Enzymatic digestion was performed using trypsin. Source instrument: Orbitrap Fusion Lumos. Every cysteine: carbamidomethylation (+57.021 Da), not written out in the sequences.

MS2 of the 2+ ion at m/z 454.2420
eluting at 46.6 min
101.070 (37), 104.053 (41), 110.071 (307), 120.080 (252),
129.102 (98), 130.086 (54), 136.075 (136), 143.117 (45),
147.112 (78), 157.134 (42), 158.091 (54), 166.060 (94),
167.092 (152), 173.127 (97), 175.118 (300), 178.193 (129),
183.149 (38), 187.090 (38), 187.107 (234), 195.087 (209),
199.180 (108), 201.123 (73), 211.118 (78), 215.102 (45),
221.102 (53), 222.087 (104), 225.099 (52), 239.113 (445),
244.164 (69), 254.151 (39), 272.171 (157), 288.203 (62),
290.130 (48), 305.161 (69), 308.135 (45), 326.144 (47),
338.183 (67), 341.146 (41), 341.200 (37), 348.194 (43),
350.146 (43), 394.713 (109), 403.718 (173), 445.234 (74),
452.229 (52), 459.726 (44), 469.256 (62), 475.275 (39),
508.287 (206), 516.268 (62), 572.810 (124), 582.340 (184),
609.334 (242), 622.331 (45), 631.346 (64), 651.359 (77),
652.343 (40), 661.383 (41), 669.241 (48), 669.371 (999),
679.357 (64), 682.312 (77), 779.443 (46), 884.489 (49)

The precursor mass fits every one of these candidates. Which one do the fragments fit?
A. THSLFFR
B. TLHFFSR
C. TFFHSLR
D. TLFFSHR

Which one? A, THSLFFR. Compare the matched b and y ions: 7 for A, 2 for B, 3 for C and 2 for D.

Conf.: very high, 99%
Fragment ions: imm(H) at 110.071, imm(F) at 120.080, y1-NH3 at 158.091, int SL-CO at 173.127, y1 at 175.118, int SL at 201.123, a2 at 211.118, b2-H2O at 221.102, int HS at 225.099, b2 at 239.113, y2-NH3 at 305.161, b3-H2O at 308.135, b3 at 326.144, int HSL at 338.183, int SLF at 348.194, y6-H2O^2+ at 394.713, y6^2+ at 403.718, parent-H2O^2+ at 445.234, y3-NH3 at 452.229, y3 at 469.256, y4 at 582.340, y5-H2O at 651.359, y5-NH3 at 652.343, y5 at 669.371